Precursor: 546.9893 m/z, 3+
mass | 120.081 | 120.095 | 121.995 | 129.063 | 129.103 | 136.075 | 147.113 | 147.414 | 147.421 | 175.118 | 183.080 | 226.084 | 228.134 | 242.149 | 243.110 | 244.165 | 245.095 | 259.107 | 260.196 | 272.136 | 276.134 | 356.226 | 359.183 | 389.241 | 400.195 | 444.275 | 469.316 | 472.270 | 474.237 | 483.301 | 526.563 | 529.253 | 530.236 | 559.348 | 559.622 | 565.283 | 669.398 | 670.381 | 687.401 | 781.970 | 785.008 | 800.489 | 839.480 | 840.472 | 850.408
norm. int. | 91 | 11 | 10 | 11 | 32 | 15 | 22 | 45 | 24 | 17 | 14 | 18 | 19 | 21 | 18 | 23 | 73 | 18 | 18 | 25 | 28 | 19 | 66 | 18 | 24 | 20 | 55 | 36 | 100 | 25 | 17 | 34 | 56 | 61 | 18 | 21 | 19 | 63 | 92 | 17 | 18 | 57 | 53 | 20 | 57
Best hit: KVQIQNQLQGIELK, probability 0.99
PTMs: none
Monoisotopic mass: 1637.9465 Da
Share of listed intensity explained: 33%
Bond coverage: 8 of 13
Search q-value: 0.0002
Stretches of unproven order: K1-Q3, Q5-Q7, G10-I11
Ions assigned:
- 147.11: y_1
- 260.20: y_2
- 389.24: y_3
- 559.35: y_5
- 687.40: y_6
- 800.49: y_7
- 356.23: b_3
- 469.32: b_4
- 839.48: b_7
- 129.10: y_1-H2O
- 669.40: y_6-H2O
- 670.38: y_6-NH3

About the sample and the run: The study's record names Spodoptera frugiperda and Trichoplusia ni. The sample: strain: High Five; material: cells; extract: tryptic peptides, high pH reversed-phase prefractionated; method: MaxQuant Andromeda peak list, HCD FTMS. Peptides were produced with trypsin as the protease. Charge deconvolution was applied to those fragments whose charge was readable.